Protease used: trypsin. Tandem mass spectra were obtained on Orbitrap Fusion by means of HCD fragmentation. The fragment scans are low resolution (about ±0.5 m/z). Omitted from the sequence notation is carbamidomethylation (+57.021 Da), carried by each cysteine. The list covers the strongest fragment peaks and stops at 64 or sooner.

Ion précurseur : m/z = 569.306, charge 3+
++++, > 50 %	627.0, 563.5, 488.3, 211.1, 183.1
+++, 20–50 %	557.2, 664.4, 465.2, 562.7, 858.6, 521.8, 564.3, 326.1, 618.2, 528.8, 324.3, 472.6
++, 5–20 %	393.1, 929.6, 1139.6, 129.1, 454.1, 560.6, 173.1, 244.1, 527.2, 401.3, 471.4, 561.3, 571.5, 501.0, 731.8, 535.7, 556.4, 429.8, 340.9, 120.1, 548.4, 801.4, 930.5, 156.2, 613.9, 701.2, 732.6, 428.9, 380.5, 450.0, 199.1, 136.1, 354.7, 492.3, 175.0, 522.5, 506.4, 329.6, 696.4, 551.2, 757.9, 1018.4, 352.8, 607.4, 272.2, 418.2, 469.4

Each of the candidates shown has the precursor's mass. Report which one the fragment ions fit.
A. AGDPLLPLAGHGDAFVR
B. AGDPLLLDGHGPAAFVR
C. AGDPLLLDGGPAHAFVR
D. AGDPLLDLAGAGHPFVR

Selected: A, AGDPLLPLAGHGDAFVR.

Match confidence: very strong, 99%
Fragment matches:
120.1 → F immonium
129.1 → b2
175.0 → y1
211.1 → y3(2+)
244.1 → b3
401.3 → y7(2+)
429.8 → y8(2+)
465.2 → y9(2+)
488.3 → y14(3+)
492.3 → y4
521.8 → y10(2+) or b11(2+)
563.5 → parent-H2O(3+)
607.4 → y5
627.0 → y12(2+)
664.4 → y6 or b7
801.4 → y7
858.6 → y8
929.6 → y9
930.5 → y9 isotope
1139.6 → y11